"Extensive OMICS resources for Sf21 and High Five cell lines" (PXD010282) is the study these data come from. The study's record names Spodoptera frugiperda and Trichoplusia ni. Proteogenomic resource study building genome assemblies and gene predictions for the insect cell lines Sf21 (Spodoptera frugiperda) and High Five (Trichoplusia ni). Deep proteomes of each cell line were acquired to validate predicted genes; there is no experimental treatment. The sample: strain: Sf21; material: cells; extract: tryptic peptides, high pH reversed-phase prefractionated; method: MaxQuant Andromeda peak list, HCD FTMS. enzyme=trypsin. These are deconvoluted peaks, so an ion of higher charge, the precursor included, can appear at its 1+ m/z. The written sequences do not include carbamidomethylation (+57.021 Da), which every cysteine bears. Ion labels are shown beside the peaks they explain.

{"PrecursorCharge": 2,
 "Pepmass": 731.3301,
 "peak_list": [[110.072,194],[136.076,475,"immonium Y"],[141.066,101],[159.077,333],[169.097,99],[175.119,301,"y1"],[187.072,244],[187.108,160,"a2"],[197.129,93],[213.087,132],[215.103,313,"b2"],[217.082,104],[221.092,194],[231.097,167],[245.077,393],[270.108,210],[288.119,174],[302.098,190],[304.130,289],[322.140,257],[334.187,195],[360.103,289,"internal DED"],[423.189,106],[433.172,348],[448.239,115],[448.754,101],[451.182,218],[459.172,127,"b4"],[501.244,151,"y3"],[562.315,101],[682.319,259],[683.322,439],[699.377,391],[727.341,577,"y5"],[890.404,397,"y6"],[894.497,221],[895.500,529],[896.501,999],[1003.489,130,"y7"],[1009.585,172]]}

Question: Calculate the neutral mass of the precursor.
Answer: 1460.646 Da = 2 × (m/z − 1.00728).

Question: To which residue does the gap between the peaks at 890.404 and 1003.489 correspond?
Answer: A difference of 113.085 is observed; it matches leucine or isoleucine (L/I), residue mass 113.084.

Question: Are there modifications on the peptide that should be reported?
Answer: Nope.

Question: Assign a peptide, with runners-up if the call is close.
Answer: VDEDIYPEYYR (confidence 99%)

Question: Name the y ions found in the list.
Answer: y1, y3, y5, y6 and y7.